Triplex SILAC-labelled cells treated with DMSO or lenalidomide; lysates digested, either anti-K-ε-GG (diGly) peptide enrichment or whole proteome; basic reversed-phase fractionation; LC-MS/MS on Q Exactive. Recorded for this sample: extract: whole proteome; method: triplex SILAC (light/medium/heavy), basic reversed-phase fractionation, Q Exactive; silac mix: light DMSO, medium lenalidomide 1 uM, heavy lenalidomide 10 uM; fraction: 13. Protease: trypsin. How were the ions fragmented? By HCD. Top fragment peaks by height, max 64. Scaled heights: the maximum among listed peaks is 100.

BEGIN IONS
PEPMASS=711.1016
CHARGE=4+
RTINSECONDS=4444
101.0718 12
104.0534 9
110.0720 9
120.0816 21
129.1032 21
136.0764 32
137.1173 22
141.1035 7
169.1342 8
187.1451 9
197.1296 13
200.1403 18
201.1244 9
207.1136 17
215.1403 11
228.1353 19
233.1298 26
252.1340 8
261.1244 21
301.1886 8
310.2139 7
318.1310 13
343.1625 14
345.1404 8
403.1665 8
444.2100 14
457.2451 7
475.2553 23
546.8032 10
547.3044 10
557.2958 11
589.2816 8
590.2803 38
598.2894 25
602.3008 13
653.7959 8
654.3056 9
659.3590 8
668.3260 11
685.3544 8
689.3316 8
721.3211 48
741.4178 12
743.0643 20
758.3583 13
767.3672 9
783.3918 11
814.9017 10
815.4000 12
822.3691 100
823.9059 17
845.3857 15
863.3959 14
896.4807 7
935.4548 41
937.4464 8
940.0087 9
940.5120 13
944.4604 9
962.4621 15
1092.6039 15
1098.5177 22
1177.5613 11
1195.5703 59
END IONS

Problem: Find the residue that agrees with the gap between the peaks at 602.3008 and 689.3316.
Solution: The match is serine (S): gap 87.0308, residue mass 87.0320.

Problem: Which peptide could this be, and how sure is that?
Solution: AKC[+57.0215]ELSSSVQTDINLPYLTMDSSGPK
Conf.: confident

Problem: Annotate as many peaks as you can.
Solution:
- y8, 822.37
- y11, 1195.57
- y7, 721.32
- y9, 935.45
- y6, 590.28
- immonium Y, 136.08
- internal PY-CO, 233.13
- y11++, 598.29
- y5, 475.26
- y10, 1098.52
- y1-H2O, 129.10
- internal PY, 261.12
- internal VQ, 228.14
- b2, 200.14
- b15++, 823.91
- b8-H2O, 845.39
- b9, 962.46
- b8, 863.40
- internal DIN, 343.16
- internal VQTD, 444.21
- b5, 602.30
- internal LT-H2O, 197.13
- b7-H2O, 758.36
- immonium Q, 101.07
- b15-NH3++, 815.40
- y11-H2O, 1177.56
- internal LT, 215.14
- b15-H2O++, 814.90
- internal LT-CO, 187.15
- b14++, 767.37
- b9-H2O, 944.46
- immonium M, 104.05
- internal LS, 201.12
- b6, 689.33
- internal QTD, 345.14
- y11-H2O++, 589.28
- y3, 301.19
- internal C[+57.0215]EL, 403.17
- y5-H2O, 457.25

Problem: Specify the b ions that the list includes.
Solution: b2, b5, b6, b8, b9, b14 and b15.

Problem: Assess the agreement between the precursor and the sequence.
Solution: The mass error is +7.1 ppm, as the calculated m/z is 711.0966.